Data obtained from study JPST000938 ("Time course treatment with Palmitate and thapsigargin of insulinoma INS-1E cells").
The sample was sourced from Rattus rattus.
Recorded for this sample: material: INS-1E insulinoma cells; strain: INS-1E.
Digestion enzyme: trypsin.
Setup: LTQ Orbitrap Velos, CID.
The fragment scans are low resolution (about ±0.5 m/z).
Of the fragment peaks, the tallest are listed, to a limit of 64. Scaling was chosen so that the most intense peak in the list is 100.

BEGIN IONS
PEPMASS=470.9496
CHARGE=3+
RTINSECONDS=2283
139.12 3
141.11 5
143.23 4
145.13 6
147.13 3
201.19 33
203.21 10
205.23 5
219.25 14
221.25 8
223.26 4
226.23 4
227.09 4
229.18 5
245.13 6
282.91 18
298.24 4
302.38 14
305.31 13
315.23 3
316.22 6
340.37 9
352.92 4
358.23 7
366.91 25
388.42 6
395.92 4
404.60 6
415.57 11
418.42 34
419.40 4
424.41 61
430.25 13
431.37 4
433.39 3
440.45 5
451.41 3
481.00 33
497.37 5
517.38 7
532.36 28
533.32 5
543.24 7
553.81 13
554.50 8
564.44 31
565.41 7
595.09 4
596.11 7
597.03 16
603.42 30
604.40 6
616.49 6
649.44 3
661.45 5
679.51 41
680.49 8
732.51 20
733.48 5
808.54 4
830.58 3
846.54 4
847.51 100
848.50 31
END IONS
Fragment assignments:
451.41  y1+ +K[iTRAQ8plex]
226.23  y1++
564.44  y2+ +I
282.91  y2++
679.51  y3+ +D
340.37  y3++
808.54  y4+ +E
440.45  y5++ +A
497.37  y6++ +N
418.42  b1+ +[iTRAQ8plex]-L
532.36  b2+ +N
603.42  b3+ +A
302.38  b3++
732.51  b4+ +E
366.91  b4++
847.51  b5+ +D
424.41  b5++
481.00  b6++ +I
433.39  y1-H2O+
661.45  y3-H2O+
415.57  b5-H2O++
419.40  b1+ iso1
533.32  b2+ iso1
565.41  y2+ iso1
604.40  b3+ iso1
680.49  y3+ iso1
733.48  b4+ iso1
848.50  b5+ iso1
Interpretation: [iTRAQ8plex]-LNAEDIK[iTRAQ8plex] (0.99)
Elemental formula: C48[13C]14H107N15[15N]2O19
Share of listed intensity explained: 68%
From protein: ATP-citrate synthase (Acly, P16638)